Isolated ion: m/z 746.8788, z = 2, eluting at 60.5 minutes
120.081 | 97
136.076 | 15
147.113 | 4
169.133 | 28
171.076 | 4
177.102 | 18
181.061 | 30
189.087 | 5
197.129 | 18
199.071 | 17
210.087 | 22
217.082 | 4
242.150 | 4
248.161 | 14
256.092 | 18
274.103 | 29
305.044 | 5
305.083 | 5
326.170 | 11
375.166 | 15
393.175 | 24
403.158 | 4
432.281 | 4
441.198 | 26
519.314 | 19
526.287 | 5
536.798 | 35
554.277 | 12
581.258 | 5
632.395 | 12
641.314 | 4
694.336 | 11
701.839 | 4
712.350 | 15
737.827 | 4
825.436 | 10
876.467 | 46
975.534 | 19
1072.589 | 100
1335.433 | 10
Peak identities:
120.081	Imm-F
147.113	y1
169.133	internal PV-28
189.087	a2
197.129	internal PV
199.071	b2-18
217.082	b2
248.161	y2
256.092	b3-18
274.103	b3
326.170	internal PVE
403.158	b4-18
432.281	y4
441.198	internal PVED
519.314	y5
536.798	y10(2+)
632.395	y6
641.314	internal PVEDIS
876.467	y8
975.534	y9
1072.589	y10
Peptide: ESGFPVEDISAITK (high)
Elemental formula: C66H105N15O24; Calculated mass: 1491.7457 Da; Intensity explained: 70%; Cleavages seen: 10 of 13; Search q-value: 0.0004; Protein: MGS-like domain-containing protein (SMACR_05730, A0A8S8ZBR0); Location: 44-57; Precursor neutral mass: 1491.743 Da; Residues whose order the peaks leave open: E1-S2, E7-D8, A11-I12

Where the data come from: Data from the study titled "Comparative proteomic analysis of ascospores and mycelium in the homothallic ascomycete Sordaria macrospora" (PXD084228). The analysed material came from Sordaria macrospora. Experimental condition: genotype: wild type; medium: SWG medium. Protease used: trypsin. MS instrument: Q Exactive HF | fragmentation: HCD.